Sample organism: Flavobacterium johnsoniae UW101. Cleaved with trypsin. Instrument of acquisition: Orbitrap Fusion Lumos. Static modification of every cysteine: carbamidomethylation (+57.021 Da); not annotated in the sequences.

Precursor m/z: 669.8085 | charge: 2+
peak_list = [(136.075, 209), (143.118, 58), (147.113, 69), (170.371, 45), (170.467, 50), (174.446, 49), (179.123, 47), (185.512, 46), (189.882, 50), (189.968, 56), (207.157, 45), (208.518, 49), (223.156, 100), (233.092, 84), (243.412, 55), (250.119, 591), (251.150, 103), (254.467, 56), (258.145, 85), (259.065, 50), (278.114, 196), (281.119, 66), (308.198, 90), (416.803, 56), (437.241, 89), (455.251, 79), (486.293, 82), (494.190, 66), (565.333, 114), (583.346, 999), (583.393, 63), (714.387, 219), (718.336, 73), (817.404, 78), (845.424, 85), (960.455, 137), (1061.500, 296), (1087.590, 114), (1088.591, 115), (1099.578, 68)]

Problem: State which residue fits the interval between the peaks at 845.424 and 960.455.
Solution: The gap is 115.031, which matches aspartate (D), residue mass 115.027.

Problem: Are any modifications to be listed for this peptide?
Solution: No reportable modification.

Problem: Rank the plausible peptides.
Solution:
* NYTDMMPPIEK (99%)

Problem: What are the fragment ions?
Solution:
- 136.075: imm(Y)
- 147.113: y1+
- 250.119: a2+
- 258.145: y2-H2O+
- 278.114: b2+
- 308.198: internal-PPI
- 437.241: internal-PPIE
- 486.293: y4+
- 494.190: b4+
- 565.333: y5-H2O+
- 583.346: y5+
- 714.387: y6+
- 845.424: y7+
- 960.455: y8+
- 1061.500: y9+